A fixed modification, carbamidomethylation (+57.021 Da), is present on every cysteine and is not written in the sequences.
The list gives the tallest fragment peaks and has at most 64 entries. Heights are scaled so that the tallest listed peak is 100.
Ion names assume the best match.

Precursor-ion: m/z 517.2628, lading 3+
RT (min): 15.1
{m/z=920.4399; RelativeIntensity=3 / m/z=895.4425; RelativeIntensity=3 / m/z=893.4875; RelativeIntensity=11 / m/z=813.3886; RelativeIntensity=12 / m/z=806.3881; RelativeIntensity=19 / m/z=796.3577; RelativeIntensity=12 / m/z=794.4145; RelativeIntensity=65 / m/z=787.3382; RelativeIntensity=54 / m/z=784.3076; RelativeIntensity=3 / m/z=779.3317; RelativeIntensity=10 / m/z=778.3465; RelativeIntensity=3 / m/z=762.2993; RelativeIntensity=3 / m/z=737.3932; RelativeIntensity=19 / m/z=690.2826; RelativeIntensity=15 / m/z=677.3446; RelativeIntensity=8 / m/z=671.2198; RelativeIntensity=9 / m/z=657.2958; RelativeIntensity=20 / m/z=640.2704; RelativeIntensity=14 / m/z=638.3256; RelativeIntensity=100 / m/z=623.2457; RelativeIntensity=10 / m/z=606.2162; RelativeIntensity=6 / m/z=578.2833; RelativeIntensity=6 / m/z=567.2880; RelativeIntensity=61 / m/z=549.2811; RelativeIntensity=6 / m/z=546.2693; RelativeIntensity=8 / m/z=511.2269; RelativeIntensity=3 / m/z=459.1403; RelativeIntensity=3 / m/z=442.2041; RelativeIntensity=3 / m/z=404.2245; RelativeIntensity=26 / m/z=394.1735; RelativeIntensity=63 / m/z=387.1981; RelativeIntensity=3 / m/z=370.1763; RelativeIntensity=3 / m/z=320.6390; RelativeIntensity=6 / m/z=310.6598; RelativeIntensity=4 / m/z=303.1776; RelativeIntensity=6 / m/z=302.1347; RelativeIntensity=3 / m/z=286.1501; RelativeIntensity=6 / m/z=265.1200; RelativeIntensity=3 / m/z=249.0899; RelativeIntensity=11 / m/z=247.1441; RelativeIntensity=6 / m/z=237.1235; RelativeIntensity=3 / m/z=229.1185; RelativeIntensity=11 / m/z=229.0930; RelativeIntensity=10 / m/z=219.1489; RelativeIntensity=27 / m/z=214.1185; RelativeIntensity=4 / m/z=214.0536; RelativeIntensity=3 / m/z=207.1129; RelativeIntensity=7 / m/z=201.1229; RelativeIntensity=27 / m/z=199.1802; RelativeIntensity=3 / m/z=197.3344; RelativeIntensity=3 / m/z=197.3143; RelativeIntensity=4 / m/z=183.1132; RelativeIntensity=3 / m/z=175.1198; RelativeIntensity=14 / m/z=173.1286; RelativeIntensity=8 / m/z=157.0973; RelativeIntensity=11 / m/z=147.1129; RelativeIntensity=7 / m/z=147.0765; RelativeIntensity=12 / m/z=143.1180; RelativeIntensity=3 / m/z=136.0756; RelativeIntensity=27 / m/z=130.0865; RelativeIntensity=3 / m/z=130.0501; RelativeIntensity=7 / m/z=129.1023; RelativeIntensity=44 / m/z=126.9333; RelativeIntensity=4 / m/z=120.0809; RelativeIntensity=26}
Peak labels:
- 175.1198: y1
- 303.1776: y2
- 404.2245: y3
- 567.2880: y4
- 638.3256: y5
- 737.3932: y6
- 794.4145: y7
- 893.4875: y8
- 214.1185: b2
- 442.2041: b4
- 657.2958: b6
- 813.3886: b8
- 286.1501: y2-NH3
- 387.1981: y3-NH3
- 549.2811: y4-H2O
- 310.6598: y5-H2O++
- 511.2269: b5-H2O
- 640.2704: b6-NH3
- 796.3577: b8-NH3
- 129.1023: int. VG-CO
- 157.0973: int. VG
- 229.0930: int. NN
- 237.1235: int. YT-CO
- 265.1200: int. YT
- 136.0756: immonium Y
Possible identities: {"VNNNSQVGVAYTQR": "99%"}
Modified residues: none | Elemental formula: C64H104N22O23 | Calculated mass: 1548.7645 Da | Error: +1.4 ppm | Cleavages seen: 10 of 13 | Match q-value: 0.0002 | Observed mass: 1548.767 Da | Residues whose order the peaks leave open: V1-N2, S5-Q6

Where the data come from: Protease: trypsin. The fragments were produced by HCD.